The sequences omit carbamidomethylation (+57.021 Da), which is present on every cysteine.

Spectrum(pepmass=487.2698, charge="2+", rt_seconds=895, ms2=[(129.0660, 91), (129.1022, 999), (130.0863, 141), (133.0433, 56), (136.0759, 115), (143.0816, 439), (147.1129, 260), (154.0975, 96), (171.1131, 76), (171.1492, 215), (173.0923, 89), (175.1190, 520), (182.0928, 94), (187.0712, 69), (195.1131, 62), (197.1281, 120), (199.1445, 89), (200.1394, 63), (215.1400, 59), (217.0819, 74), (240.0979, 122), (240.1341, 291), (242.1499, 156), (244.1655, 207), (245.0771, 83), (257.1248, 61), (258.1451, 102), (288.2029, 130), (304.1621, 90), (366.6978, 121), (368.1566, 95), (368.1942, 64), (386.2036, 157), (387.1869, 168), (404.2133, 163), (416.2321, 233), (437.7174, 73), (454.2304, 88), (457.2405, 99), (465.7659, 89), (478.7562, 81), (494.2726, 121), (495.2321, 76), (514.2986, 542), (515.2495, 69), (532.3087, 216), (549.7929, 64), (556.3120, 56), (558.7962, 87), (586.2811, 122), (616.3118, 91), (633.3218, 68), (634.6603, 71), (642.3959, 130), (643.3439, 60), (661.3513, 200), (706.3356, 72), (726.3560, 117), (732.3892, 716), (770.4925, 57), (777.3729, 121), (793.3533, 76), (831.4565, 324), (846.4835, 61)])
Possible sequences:
- (carb)-VVAEKQEK: 99%
Error: +1.1 ppm
Cleavages seen: 6 of 7
Protein match: Putative RNA-binding protein Luc7-like 2 (LUC7L2, Q9Y383)
Position in protein: 231-238
Precursor neutral mass: 972.525 Da
Marked peaks: 129.1022 (y1-H2O), 130.0863 (y1-NH3), 143.0816 (b1), 147.1129 (y1), 171.1131 (internal-VA), 242.1499 (b2), 258.1451 (y2-H2O), 366.6978 (y6^2+), 386.2036 (y3-H2O), 387.1869 (y3-NH3), 404.2133 (y3), 416.2321 (y7^2+), 457.2405 (internal-AEKQ), 478.7562 (prec-NH3^2+), 514.2986 (y4-H2O), 515.2495 (internal-EKQE), 532.3087 (y4), 643.3439 (y5-H2O), 661.3513 (y5), 732.3892 (y6), 831.4565 (y7)

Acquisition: The analysed material came from Homo sapiens. Peptides were produced with trypsin as the protease. Fragmentation type: HCD.